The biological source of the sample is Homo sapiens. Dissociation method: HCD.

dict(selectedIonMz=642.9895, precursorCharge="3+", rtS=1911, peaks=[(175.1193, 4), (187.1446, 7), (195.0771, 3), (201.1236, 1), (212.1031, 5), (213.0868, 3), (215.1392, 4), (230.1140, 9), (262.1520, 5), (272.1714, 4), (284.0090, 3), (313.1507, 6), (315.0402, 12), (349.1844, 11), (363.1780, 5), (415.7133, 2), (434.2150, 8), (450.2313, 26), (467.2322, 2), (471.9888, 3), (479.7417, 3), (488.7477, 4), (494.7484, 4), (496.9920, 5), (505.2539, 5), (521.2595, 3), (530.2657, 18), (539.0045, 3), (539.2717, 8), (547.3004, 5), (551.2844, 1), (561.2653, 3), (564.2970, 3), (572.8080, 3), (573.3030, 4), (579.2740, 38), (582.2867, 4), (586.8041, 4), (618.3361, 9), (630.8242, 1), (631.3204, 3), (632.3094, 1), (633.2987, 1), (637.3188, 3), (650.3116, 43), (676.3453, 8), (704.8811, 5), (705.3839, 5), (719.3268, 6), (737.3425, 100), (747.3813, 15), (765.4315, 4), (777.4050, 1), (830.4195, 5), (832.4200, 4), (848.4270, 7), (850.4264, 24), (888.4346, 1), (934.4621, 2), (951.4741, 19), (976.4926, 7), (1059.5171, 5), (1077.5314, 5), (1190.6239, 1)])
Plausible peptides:
  APGHAALETQTLSAETSSR	99%
Theoretical neutral mass: 1925.9443 Da
Protein match: Mucin-20 (MUC20, Q8N307)
Precursor neutral mass: 1925.947 Da
Residues the ladder does not order: A1-H4
Fragment ions: y1 (175.1193), y2 (262.1520), y3 (349.1844), y4 (450.2313), y5 (579.2740), y6 (650.3116), y7 (737.3425), y8 (850.4264), y9 (951.4741), b4 (363.1780), b5 (434.2150), b6 (505.2539), b7 (618.3361), b8 (747.3813), b9 (848.4270), b10 (976.4926), b10^2+ (488.7477), b11 (1077.5314), b11^2+ (539.2717), b12 (1190.6239), y5-H2O (561.2653), y7-H2O (719.3268), y8-H2O (832.4200), y9-H2O^2+ (467.2322), y11-NH3^2+ (582.2867), b9-H2O (830.4195), b9-H2O^2+ (415.7133), b10-H2O^2+ (479.7417), b11-H2O (1059.5171), b11-H2O^2+ (530.2657), b12-H2O^2+ (586.8041), precursor-NH3^3+ (637.3188), TL-CO internal (187.1446), LS internal (201.1236), TQ-H2O internal (212.1031), TL internal (215.1392), TQ internal (230.1140), PGHAAL internal (547.3004)